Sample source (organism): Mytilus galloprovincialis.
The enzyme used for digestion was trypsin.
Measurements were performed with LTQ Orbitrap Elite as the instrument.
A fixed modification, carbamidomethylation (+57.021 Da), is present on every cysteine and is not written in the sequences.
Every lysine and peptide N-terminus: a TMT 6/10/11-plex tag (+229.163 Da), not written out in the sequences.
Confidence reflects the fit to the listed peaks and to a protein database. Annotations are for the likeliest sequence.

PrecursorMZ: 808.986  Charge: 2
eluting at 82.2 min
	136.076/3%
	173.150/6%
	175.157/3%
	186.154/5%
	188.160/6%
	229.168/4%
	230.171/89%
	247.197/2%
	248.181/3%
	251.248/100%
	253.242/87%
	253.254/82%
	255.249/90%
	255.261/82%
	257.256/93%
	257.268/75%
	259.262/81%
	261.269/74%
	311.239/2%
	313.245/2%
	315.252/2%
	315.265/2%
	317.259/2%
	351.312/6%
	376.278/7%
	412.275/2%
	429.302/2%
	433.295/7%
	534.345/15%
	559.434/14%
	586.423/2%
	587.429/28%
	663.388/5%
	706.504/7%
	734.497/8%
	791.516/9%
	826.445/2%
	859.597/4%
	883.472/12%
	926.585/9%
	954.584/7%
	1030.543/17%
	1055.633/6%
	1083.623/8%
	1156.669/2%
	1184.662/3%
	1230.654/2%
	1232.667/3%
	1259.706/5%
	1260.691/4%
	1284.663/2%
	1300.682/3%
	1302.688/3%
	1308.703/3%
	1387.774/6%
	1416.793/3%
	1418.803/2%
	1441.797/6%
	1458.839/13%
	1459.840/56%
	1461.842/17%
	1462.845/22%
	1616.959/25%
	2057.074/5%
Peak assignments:
- y1 +K, 376.28
- y2 +G, 433.30
- y3 +T, 534.35
- y4 +E, 663.39
- y5 +Y, 826.45
- y6 +G, 883.47
- y7 +F, 1030.54
- b1 +K, 587.43
- b2 +F, 734.50
- b3 +G, 791.52
- b4 +Y, 954.58
- b5 +E, 1083.62
- b6 +T, 1184.66
- a1, 559.43
- a2, 706.50
- a4, 926.59
- a5, 1055.63
- precursor, 1616.96
- immonium Y, 136.08
- intact tag, 230.17
Call: KFGYETGK [0.90]
Theoretical neutral mass: 1615.9542 Da; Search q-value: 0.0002; Measured neutral mass: 1615.957 Da; Residues whose order the peaks leave open: none